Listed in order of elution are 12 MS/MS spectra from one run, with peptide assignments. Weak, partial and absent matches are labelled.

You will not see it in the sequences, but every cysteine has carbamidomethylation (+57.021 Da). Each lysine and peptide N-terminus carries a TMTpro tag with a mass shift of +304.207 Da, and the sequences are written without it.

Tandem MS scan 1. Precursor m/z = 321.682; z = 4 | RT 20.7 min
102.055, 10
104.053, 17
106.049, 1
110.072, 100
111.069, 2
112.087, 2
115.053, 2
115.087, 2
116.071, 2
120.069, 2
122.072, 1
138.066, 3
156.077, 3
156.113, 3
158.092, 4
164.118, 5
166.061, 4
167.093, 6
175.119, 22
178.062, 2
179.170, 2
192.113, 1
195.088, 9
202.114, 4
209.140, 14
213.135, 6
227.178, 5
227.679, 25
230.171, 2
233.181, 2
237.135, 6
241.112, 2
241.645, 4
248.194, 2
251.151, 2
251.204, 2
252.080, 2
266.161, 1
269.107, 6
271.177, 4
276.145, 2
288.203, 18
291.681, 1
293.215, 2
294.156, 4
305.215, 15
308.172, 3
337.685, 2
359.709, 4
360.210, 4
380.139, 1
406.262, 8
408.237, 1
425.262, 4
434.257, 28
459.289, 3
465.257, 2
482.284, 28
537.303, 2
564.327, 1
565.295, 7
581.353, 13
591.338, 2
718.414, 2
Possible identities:
* EMHVGHLR as its M+1 isotope (very strong, 99%)
Explained intensity: 80%
Bonds covered: 7 of 7
Species: Homo sapiens
Stretches of unproven order: none
Fragment assignments: 175.119: y1, 288.203: y2, 425.262: y3, 213.135: y3++, 482.284: y4, 241.645: y4++, 581.353: y5, 718.414: y6, 359.709: y6++, 434.257: b1, 565.295: b2, 158.092: y1-NH3, 271.177: y2-NH3, 408.237: y3-NH3, 465.257: y4-NH3, 564.327: y5-NH3, 406.262: a1, 537.303: a2, 167.093: int GH-CO, 195.088: int GH, 209.140: int HV-CO, 237.135: int HV, 241.112: int MH-CO, 251.151: int HL, 269.107: int MH, 294.156: int HVG, 308.172: int GHL, 102.055: imm E, 104.053: imm M, 110.072: imm H, 112.087: imm R-NH3, 305.215: cleaved tag, 360.210: y6++ 13C

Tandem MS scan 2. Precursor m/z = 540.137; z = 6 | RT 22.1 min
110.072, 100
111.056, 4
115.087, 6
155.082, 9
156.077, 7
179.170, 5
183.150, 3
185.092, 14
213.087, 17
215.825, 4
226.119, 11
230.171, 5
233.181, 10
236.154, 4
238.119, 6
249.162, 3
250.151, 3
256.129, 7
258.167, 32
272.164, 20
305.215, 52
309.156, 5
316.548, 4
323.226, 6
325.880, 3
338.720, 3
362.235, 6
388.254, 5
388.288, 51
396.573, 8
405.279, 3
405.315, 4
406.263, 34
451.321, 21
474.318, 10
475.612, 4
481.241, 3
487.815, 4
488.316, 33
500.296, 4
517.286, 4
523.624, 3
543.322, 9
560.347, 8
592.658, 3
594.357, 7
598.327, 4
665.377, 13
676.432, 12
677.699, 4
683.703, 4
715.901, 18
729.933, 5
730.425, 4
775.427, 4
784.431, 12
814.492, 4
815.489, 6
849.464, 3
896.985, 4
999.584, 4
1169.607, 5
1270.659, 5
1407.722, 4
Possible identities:
* THKPDPGTPQHTSSRPPEPQK as its M+1 isotope (very strong, 99%)
Explained intensity: 63%
Bonds covered: 11 of 20
Species: Homo sapiens
Stretches of unproven order: P4-D5, P6-T8, P9-Q10, S13-R15, P16-E18, P19-Q20
Fragment assignments: 451.321: y1, 676.432: y3, 338.720: y3++, 999.584: y6, 500.296: y6++, 665.377: y9++, 715.901: y10++, 784.431: y11++, 896.985: y13++, 598.327: y13+++, 406.263: b1, 543.322: b2, 272.164: b2++, 488.316: b3++, 325.880: b3+++, 594.357: b5++, 396.573: b5+++, 775.427: y11-H2O++, 155.082: int PG, 185.092: int PD-CO, 213.087: int PD, 226.119: int PQ, 238.119: int PGT-H2O, 256.129: int PGT, 481.241: int PGTPQ, 110.072: imm H, 305.215: cleaved tag

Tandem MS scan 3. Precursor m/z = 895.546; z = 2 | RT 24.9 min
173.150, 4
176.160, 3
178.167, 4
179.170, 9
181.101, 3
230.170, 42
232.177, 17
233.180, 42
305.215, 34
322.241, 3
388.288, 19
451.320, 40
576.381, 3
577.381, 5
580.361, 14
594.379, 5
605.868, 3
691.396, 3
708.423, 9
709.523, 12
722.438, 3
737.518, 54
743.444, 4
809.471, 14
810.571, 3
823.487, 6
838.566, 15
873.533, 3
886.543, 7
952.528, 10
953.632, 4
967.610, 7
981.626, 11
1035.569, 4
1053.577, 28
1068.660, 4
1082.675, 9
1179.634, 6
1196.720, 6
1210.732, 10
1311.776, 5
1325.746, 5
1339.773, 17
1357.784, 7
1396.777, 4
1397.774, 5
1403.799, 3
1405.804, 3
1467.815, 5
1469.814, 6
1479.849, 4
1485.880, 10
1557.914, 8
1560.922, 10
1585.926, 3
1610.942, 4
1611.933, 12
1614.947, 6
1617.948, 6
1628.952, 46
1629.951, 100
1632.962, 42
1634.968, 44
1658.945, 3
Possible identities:
* KTE[+14.0157]TQEK (strong, 90%)
Explained intensity: 36%
Bonds covered: 6 of 6
Stretches of unproven order: none
Fragment assignments: 451.320: y1, 580.361: y2, 708.423: y3, 809.471: y4, 952.528: y5, 1053.577: y6, 737.518: b1, 838.566: b2, 981.626: b3, 1082.675: b4, 1210.732: b5, 605.868: b5++, 1339.773: b6, 691.396: y3-NH3, 1035.569: y6-H2O, 709.523: a1, 810.571: a2, 953.632: a3, 1311.776: a6, 886.543: prec-H2O++, 305.215: cleaved tag

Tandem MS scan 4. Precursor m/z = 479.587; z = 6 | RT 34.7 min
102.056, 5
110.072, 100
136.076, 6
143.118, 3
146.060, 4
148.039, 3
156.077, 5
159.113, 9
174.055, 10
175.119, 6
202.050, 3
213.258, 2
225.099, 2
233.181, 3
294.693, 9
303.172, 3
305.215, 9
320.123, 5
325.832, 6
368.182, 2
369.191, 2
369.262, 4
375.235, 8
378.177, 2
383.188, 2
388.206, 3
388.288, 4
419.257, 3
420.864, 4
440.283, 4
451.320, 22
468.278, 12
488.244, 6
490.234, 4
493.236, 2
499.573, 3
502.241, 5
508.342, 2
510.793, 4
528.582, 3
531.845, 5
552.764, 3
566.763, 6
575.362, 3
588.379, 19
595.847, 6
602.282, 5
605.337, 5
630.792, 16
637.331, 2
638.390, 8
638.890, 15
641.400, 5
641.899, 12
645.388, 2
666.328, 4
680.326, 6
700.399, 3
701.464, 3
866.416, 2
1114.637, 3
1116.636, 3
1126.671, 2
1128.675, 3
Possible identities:
* YHCTHEAGVHSVGLTW[+31.9898]IHK (strong, 85%)
Explained intensity: 64%
Bonds covered: 16 of 18
Species: Homo sapiens
Stretches of unproven order: G13-L14, T15-W16
Fragment assignments: 451.320: y1, 588.379: y2, 294.693: y2++, 701.464: y3, 510.793: y5++, 595.847: y7++, 468.278: b1, 605.337: b2, 303.172: b2++, 383.188: b3++, 866.416: b4, 502.241: b5++, 566.763: b6++, 378.177: b6+++, 602.282: b7++, 630.792: b8++, 420.864: b8+++, 680.326: b9++, 499.573: b10+++, 528.582: b11+++, 1116.636: y6-NH3, 493.236: b5-H2O++, 440.283: a1, 225.099: int HS, 320.123: int TW[+31.9898], 490.234: int GLTW[+31.9898], 102.056: imm E, 110.072: imm H, 136.076: imm Y, 305.215: cleaved tag

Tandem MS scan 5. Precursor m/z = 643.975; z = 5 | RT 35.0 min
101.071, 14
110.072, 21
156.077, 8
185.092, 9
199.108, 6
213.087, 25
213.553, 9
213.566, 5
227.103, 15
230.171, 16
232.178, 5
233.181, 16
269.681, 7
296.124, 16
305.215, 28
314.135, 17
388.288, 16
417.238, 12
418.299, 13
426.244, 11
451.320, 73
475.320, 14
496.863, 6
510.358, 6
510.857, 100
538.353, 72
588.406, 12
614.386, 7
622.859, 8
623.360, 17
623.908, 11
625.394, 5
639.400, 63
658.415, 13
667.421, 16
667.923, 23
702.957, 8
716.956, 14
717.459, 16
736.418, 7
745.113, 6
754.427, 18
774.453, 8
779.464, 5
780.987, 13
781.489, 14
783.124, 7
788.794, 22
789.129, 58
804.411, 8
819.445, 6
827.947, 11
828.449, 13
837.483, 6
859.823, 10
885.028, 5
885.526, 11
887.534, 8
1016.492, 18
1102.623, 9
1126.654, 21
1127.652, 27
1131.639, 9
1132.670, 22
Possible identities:
* LGIKPESVQPHRPTTNPN[+0.9840]TSK as its M+1 isotope (strong, 90%)
Explained intensity: 71%
Bonds covered: 13 of 20
Species: Homo sapiens
Stretches of unproven order: P5-E6, P10-N16
Fragment assignments: 451.320: y1, 538.353: y2, 269.681: y2++, 639.400: y3, 754.427: y4, 426.244: y5++, 827.947: y12++, 418.299: b1, 475.320: b2, 588.406: b3, 510.857: b4++, 623.908: b6++, 667.421: b7++, 716.956: b8++, 780.987: b9++, 788.794: b16+++, 736.418: y4-H2O, 417.238: y5-H2O++, 658.415: b7-H2O++, 185.092: int PN[+0.9840]-CO, 199.108: int PT, 213.087: int PN[+0.9840], 227.103: int PE, 296.124: int PES-H2O, 314.135: int PES, 101.071: imm Q, 110.072: imm H, 305.215: cleaved tag, 667.923: b7++ 13C, 717.459: b8++ 13C, 781.489: b9++ 13C, 789.129: b16+++ 13C, 828.449: y12++ 13C

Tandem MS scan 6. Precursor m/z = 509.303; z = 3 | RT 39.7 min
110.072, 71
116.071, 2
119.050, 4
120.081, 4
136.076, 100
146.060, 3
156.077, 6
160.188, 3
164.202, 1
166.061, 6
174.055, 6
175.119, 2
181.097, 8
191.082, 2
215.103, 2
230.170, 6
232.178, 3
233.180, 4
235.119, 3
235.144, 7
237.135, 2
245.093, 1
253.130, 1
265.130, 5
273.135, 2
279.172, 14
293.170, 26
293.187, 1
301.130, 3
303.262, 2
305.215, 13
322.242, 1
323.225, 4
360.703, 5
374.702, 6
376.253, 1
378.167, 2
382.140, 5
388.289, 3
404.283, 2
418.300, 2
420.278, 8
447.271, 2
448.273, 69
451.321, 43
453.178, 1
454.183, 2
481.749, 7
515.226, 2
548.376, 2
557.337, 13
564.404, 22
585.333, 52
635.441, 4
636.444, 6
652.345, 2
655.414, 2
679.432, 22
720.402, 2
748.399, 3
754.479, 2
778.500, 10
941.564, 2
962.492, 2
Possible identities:
* E[+14.0157]HYVDLK (strong, 90%)
Explained intensity: 77%
Bonds covered: 6 of 6
Stretches of unproven order: none
Fragment assignments: 451.321: y1, 564.404: y2, 679.432: y3, 778.500: y4, 941.564: y5, 448.273: b1, 585.333: b2, 293.170: b2++, 748.399: b3, 374.702: b3++, 962.492: b5, 481.749: b5++, 420.278: a1, 557.337: a2, 720.402: a3, 215.103: int VD, 273.135: int HY-CO, 301.130: int HY, 378.167: int YVD, 515.226: int HYVD, 110.072: imm H, 136.076: imm Y, 305.215: cleaved tag

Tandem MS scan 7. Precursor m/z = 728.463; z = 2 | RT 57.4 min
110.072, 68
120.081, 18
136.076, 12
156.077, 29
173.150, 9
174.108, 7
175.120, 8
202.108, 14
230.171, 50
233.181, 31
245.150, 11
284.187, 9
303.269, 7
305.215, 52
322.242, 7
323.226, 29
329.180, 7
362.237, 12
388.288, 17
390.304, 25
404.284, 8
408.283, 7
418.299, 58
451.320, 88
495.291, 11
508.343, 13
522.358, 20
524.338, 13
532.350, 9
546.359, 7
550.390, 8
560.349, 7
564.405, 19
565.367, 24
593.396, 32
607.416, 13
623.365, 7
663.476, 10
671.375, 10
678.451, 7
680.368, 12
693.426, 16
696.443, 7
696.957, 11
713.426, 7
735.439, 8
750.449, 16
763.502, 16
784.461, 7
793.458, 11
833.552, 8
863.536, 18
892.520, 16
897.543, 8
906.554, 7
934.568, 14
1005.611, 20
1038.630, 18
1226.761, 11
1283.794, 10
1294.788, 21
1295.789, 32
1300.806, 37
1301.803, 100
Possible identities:
* IFQGIAAK (very strong, 99%)
Explained intensity: 36%
Bonds covered: 7 of 7
Species: Homo sapiens
Stretches of unproven order: none
Fragment assignments: 451.320: y1, 522.358: y2, 593.396: y3, 763.502: y5, 1038.630: y7, 418.299: b1, 565.367: b2, 693.426: b3, 750.449: b4, 863.536: b5, 934.568: b6, 1005.611: b7, 390.304: a1, 120.081: imm F, 305.215: cleaved tag

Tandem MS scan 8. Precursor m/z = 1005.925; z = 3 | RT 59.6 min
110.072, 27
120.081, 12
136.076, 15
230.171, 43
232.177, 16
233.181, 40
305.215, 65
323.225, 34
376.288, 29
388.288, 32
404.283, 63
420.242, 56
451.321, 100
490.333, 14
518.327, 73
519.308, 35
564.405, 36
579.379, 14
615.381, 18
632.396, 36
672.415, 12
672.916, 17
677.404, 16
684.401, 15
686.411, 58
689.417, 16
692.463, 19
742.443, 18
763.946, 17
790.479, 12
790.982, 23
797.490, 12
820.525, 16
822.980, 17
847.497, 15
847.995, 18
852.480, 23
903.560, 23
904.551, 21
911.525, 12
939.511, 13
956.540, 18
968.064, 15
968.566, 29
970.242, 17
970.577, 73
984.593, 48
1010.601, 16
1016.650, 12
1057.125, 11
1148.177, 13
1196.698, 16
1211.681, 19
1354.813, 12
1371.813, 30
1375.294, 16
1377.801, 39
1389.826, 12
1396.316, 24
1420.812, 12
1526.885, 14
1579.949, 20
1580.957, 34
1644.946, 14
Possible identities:
* DVLGYSKPPGALQLM[+15.9949]QQLK as its M+1 isotope (strong, 95%)
Explained intensity: 42%
Bonds covered: 13 of 18
Species: Homo sapiens
Stretches of unproven order: P8-A11, L12-Q13, L14-M15
Fragment assignments: 451.321: y1, 564.405: y2, 692.463: y3, 820.525: y4, 420.242: b1, 519.308: b2, 632.396: b3, 689.417: b4, 852.480: b5, 939.511: b6, 1371.813: b7, 686.411: b7++, 847.497: b11++, 968.064: b13++, 903.560: y5-CH4SO, 1016.650: y6-CH4SO, 1579.949: y12-CH4SO, 677.404: b7-H2O++, 136.076: imm Y, 305.215: cleaved tag, 847.995: b11++ 13C, 968.566: b13++ 13C, 1580.957: y12-CH4SO 13C

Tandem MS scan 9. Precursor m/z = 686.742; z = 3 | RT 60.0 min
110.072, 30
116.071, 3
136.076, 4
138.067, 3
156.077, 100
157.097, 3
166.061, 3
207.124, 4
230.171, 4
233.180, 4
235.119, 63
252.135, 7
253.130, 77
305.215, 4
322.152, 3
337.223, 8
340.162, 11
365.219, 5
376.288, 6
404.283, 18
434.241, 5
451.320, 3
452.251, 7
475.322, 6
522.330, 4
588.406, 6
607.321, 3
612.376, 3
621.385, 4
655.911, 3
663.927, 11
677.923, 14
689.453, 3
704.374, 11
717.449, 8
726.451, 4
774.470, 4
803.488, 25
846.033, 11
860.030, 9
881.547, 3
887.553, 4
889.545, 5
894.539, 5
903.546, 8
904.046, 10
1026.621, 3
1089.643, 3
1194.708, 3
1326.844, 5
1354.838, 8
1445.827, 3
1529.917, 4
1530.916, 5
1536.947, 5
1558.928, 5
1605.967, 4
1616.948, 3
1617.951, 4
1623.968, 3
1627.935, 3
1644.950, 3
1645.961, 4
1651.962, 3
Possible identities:
* VALEGLRPTIPPGISPH (very strong, 99%)
Explained intensity: 80%
Bonds covered: 14 of 16
Species: Homo sapiens
Stretches of unproven order: P8-T9, P12-G13
Fragment assignments: 156.077: y1, 253.130: y2, 340.162: y3, 607.321: y6, 704.374: y7, 404.283: b1, 475.322: b2, 588.406: b3, 717.449: b4, 774.470: b5, 887.553: b6, 522.330: b7++, 621.385: b9++, 1354.838: b10, 677.923: b10++, 726.451: b11++, 1605.967: b13, 803.488: b13++, 860.030: b14++, 903.546: b15++, 138.067: y1-H2O, 235.119: y2-H2O, 322.152: y3-H2O, 1026.621: b7-NH3, 612.376: b9-H2O++, 894.539: b15-H2O++, 376.288: a1, 689.453: a4, 1326.844: a10, 252.135: int PPG, 365.219: int IPPG, 452.251: int PPGIS, 110.072: imm H, 305.215: cleaved tag, 904.046: b15++ 13C

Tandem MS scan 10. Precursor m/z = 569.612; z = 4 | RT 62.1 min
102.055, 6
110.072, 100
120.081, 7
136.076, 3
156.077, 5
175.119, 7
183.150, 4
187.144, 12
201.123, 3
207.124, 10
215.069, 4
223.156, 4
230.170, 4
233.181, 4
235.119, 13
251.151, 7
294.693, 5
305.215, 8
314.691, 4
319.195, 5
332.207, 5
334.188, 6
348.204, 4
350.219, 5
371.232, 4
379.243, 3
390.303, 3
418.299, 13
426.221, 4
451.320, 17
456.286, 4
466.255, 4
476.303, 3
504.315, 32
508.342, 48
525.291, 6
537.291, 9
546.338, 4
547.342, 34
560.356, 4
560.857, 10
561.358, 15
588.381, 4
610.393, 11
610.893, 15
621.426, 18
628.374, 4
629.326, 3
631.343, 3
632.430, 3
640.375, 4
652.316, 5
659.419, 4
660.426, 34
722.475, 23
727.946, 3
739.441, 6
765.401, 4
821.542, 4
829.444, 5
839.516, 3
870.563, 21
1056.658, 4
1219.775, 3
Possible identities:
* IEIPIHIVPHVTIGK as its M+1 isotope (very strong, 99%)
Explained intensity: 75%
Bonds covered: 12 of 14
Species: Homo sapiens
Stretches of unproven order: P4-I5, P9-H10
Fragment assignments: 451.320: y1, 508.342: y2, 621.426: y3, 722.475: y4, 821.542: y5, 418.299: b1, 547.342: b2, 660.426: b3, 870.563: b5, 504.315: b6++, 560.857: b7++, 1219.775: b8, 610.393: b8++, 390.303: a1, 632.430: a3, 201.123: int VT, 207.124: int PH-CO, 223.156: int IH-CO, 235.119: int PH, 251.151: int IH, 334.188: int VPH, 348.204: int PIH, 350.219: int HIV, 371.232: int VTIG, 560.356: int PIHIV, 102.055: imm E, 110.072: imm H, 305.215: cleaved tag, 561.358: b7++ 13C, 610.893: b8++ 13C

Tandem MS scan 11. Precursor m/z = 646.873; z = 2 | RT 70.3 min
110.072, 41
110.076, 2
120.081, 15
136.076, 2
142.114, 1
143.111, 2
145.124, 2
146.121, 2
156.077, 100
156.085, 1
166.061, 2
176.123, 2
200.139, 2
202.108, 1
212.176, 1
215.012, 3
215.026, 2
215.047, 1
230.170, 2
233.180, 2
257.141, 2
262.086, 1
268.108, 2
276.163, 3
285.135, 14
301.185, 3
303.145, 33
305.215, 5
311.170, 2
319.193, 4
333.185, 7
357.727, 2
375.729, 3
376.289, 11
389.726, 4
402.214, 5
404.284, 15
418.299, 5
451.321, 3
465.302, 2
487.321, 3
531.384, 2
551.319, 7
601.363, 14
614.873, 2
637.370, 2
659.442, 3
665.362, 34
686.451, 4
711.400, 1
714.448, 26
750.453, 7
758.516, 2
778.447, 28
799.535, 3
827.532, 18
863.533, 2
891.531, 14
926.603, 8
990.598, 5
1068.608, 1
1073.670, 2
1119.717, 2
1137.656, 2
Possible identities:
* VM[+15.9949]NLIVFH (very strong, 99%)
Explained intensity: 82%
Bonds covered: 7 of 7
Species: Homo sapiens
Stretches of unproven order: none
Fragment assignments: 156.077: y1, 303.145: y2, 402.214: y3, 404.284: b1, 551.319: b2, 665.362: b3, 778.447: b4, 891.531: b5, 990.598: b6, 285.135: y2-H2O, 487.321: b2-CH4SO, 601.363: b3-CH4SO, 714.448: b4-CH4SO, 827.532: b5-CH4SO, 926.603: b6-CH4SO, 1073.670: b7-CH4SO, 376.289: a1, 637.370: a3, 750.453: a4, 863.533: a5, 614.873: prec-CH4SO++, 262.086: int M[+15.9949]N, 110.072: imm H, 120.081: imm F, 305.215: cleaved tag

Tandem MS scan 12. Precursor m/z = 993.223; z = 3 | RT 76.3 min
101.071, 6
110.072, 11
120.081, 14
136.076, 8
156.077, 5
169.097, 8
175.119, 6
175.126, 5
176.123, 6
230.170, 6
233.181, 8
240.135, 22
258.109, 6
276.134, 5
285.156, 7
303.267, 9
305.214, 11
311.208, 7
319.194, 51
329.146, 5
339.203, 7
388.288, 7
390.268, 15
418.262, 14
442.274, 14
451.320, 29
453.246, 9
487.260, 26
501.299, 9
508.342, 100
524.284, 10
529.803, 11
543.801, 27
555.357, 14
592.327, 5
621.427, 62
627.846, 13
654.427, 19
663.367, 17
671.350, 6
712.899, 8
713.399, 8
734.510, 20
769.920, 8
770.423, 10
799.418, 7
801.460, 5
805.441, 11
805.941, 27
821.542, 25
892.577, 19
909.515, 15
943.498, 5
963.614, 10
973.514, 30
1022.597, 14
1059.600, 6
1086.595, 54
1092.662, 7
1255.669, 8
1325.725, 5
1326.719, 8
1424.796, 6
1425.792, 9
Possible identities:
* HLVM[+15.9949]GDIPAAVNAFQEAASLLGK as its M+1 isotope (moderate, 80%)
* HLVM[+15.9949]GDIPAAVNAFQ[+0.9840]EAASLLGK (very weak, 5%)
Species: Homo sapiens
Fragment assignments (first sequence): 451.320: y1, 508.342: y2, 621.427: y3, 734.510: y4, 821.542: y5, 892.577: y6, 963.614: y7, 1092.662: y8, 442.274: b1, 555.357: b2, 654.427: b3, 801.460: b4, 973.514: b6, 487.260: b6++, 1086.595: b7, 543.801: b7++, 592.327: b8++, 627.846: b9++, 1325.725: b10, 663.367: b10++, 1424.796: b11, 712.899: b11++, 769.920: b12++, 805.441: b13++, 909.515: b6-CH4SO, 1022.597: b7-CH4SO, 169.097: int PA, 240.135: int PAA, 258.109: int QE, 276.134: int FQ, 285.156: int AVN, 329.146: int QEA, 339.203: int PAAV, 453.246: int PAAVN, 524.284: int PAAVNA, 101.071: imm Q, 110.072: imm H, 120.081: imm F, 305.214: cleaved tag, 713.399: b11++ 13C, 770.423: b12++ 13C, 805.941: b13++ 13C, 1326.719: b10 13C, 1425.792: b11 13C

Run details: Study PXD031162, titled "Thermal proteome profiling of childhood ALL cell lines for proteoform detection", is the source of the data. Species: Homo sapiens. Sample details: material: cells; health: childhood B cell precursor acute lymphoblastic leukemia; extract: soluble protein after heat treatment; fraction: 55. Enzyme: trypsin. Instrument used: Q Exactive HF. Fragmentation used: HCD.